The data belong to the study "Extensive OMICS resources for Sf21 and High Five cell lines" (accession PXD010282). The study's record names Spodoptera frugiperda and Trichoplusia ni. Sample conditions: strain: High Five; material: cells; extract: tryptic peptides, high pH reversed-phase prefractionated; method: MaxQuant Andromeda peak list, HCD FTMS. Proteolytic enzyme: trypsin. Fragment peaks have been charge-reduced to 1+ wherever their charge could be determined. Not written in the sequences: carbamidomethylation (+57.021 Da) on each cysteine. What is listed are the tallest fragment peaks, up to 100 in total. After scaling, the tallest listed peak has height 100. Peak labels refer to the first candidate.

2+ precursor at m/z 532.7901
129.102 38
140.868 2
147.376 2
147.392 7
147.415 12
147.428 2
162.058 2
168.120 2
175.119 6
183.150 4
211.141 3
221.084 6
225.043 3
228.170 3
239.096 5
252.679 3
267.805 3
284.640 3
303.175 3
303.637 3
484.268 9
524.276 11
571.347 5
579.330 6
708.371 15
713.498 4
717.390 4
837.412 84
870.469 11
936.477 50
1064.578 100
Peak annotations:
ion	m/z
y1+ +R	175.119
y2+ +Q	303.175
y4+ +LY	579.330
y5+ +E	708.371
y6+ +E	837.412
y7+ +V	936.477
b2+ +KV	228.170
b2-NH3+	211.141
precursor-NH3++	524.276
precursor+	1064.578
Ranked matches:
1. KVEELYQR - 99%
Theoretical neutral mass: 1063.5662 Da
Precursor error: -0.5 ppm
Intensity explained: 68%
Bond coverage: 6 of 7
Source protein: FGFR1 oncogene partner 2 homolog (LOC113508505, A0A7E5X2F0)
Protein positions: 159-166
Protein's organism: Trichoplusia ni
Measured neutral mass: 1063.566 Da
Residues the ladder does not order: L5-Y6